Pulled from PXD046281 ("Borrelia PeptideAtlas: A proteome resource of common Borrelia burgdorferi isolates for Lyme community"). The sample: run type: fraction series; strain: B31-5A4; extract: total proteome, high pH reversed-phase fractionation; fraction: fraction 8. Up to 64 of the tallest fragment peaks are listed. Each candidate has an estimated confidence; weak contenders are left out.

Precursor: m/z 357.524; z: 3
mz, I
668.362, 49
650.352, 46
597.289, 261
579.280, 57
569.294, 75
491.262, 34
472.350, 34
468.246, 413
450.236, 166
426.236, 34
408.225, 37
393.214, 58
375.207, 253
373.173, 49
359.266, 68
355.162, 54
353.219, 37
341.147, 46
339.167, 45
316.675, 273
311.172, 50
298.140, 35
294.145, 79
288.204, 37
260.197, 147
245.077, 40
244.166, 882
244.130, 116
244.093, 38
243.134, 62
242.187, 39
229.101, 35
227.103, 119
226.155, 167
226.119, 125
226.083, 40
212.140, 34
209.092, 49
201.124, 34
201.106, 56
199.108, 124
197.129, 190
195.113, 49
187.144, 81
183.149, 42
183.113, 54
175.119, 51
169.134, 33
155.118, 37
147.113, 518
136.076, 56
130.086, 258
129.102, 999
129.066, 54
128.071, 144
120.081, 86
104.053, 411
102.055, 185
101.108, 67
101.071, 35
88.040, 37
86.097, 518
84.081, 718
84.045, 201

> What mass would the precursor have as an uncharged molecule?
It is 1069.550 Da, since (m/z − 1.00728) × 3 gives that value.

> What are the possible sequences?
(pyro)-EIKDEVMPK
Estimated confidence: 99%
Next best: none

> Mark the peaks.
84.045 a1+ | 84.081 imm K-NH3 | 86.097 imm L/I | 88.040 imm D | 101.108 imm K | 102.055 imm E | 104.053 imm M | 129.102 y1-H2O+ | 130.086 y1-NH3+ | 147.113 y1+ | 197.129 a2+ | 201.106 int. MP-CO | 226.155 y2-H2O+ | 229.101 int. MP | 242.187 int. IK | 244.130 int. KD | 244.166 y2+ | 245.077 int. DE | 353.219 b3+ | 355.162 int. KDE-H2O | 373.173 int. KDE | 375.207 y3+ | 450.236 b4-H2O+ | 468.246 b4+ | 569.294 a5+ | 579.280 b5-H2O+ | 597.289 b5+

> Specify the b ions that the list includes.
b3, b4 and b5.

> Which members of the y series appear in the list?
y1, y2 and y3.